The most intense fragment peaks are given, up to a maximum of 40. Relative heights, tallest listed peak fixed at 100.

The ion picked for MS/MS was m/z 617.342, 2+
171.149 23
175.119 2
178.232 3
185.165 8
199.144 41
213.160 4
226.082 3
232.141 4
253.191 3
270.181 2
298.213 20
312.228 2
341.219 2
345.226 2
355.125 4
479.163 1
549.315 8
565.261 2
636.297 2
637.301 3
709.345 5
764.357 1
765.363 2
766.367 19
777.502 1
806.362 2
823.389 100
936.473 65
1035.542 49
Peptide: VVVLGGC[+57.0215]GFIGR
Estimated confidence: firm, 99%
Alternative assignments: n/a
Chemical formula: C55H92N16O14S | Matched intensity: 93% | Bond coverage: 9 of 11 | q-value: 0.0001 | Precursor neutral mass: 1232.669 Da | Order taken from the database: G8-F9
Identified fragments: 175.119 -> y1, 232.141 -> y2, 345.226 -> y3, 549.315 -> y5, 709.345 -> y6, 766.367 -> y7, 823.389 -> y8, 936.473 -> y9, 1035.542 -> y10, 199.144 -> b2, 298.213 -> b3, 806.362 -> y8-NH3, 171.149 -> a2, 185.165 -> internal-VL-CO, 213.160 -> internal-VL, 270.181 -> internal-VLG, 312.228 -> internal-VVL

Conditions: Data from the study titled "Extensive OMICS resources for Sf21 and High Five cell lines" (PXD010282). Species in the dataset: Spodoptera frugiperda and Trichoplusia ni. Proteins were proteolysed with trypsin. Processing: isotope clusters collapsed and converted to charge 1; other peaks left as measured.